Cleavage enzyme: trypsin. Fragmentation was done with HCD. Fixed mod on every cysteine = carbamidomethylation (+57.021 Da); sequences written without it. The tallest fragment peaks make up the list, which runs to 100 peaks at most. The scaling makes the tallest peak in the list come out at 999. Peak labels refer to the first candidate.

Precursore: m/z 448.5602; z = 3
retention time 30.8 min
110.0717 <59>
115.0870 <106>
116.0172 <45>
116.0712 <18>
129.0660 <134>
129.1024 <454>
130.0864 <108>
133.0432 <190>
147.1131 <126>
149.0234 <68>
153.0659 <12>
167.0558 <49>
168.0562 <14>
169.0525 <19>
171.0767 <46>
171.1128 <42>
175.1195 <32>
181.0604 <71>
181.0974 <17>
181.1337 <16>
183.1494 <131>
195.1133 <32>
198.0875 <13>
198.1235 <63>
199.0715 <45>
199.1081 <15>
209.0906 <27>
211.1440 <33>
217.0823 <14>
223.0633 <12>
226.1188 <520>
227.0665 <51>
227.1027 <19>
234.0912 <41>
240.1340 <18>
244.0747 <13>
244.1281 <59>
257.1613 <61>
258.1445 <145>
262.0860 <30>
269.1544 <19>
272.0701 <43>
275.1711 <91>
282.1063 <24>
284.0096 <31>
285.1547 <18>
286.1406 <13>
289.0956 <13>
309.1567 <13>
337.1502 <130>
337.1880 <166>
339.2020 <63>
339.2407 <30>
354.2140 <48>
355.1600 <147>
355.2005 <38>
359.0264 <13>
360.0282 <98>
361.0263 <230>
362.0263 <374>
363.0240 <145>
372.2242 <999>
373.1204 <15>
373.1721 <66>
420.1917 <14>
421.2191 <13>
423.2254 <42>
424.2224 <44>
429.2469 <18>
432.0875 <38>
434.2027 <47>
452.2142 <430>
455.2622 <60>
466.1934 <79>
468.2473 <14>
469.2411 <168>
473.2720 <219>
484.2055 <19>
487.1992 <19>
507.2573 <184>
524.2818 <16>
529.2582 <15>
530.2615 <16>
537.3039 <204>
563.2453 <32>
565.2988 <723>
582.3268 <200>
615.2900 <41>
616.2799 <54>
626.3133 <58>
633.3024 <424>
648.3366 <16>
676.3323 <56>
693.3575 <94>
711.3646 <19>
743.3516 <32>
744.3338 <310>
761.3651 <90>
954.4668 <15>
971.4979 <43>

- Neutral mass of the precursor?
  1342.659 Da = 3 × (m/z − 1.00728).

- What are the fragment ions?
  - 129.1024: y1-H2O
- 130.0864: y1-NH3
- 133.0432: immonium C(cam)
- 147.1131: y1
- 171.1128: int. TP-CO
- 181.0974: int. TP-H2O
- 183.1494: int. PI-CO
- 198.1235: int. PQ-CO
- 199.1081: int. TP
- 211.1440: int. PI
- 217.0823: a2
- 226.1188: int. PQ
- 227.0665: b2-H2O
- 227.1027: b4-NH3++
- 234.0912: int. CT-CO
- 244.0747: int. CT-H2O
- 244.1281: int. DK
- 257.1613: y2-H2O
- 258.1445: y2-NH3
- 262.0860: int. CT
- 275.1711: y2
- 289.0956: int. QC
- 339.2020: int. PIQ
- 339.2407: int. KPI
- 354.2140: y3-H2O
- 355.1600: b3-H2O
- 355.2005: y3-NH3
- 372.2242: y3
- 373.1721: b3
- 452.2142: b4-H2O
- 455.2622: y4-H2O
- 473.2720: y4
- 487.1992: int. QCTP
- 565.2988: b5-H2O
- 615.2900: y5-H2O
- 616.2799: y5-NH3
- 633.3024: y5
- 693.3575: b6-H2O
- 711.3646: b6
- 743.3516: y6-H2O
- 744.3338: y6-NH3
- 761.3651: y6
- 954.4668: y8-NH3
- 971.4979: y8

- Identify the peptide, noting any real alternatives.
  * EDKPIQCTPQK | 99%

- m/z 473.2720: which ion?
  m/z: 473.2720 | Ion: y4 | Description: the last 4 residues (TPQK), charge 1+